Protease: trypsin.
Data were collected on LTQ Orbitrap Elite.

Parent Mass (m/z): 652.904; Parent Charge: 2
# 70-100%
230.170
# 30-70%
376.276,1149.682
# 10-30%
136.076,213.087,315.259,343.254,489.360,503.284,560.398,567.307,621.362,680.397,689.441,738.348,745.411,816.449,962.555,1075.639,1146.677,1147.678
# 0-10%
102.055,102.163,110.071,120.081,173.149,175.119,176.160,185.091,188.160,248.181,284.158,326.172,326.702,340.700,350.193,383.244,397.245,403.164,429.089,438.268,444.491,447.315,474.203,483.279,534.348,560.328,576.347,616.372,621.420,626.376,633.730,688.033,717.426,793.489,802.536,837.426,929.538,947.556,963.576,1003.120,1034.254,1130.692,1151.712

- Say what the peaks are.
  230.170 = intact tag, 376.276 = y1, 745.411 = b4, 962.555 = y6, 343.254 = b1, 315.259 = a1, 503.284 = b2, 816.449 = b5, 560.398 = y3, 489.360 = y2, 689.441 = y4, 616.372 = b3, 929.538 = b6, 102.055 = immonium E, 403.164 = internal C[Carbamidomethyl]LE, 474.203 = internal C[Carbamidomethyl]LEA

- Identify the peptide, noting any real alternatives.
  [TMT6plex]-IC[Carbamidomethyl]LEALK[TMT6plex]
P(correct): 99%

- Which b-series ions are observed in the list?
  b1, b2, b3, b4, b5 and b6.

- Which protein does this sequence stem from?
  Interferon gamma inducible protein, isoform CRA_a (Ifi47, A6HDU9), residues 299 to 305.

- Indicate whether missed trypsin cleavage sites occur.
  No, none.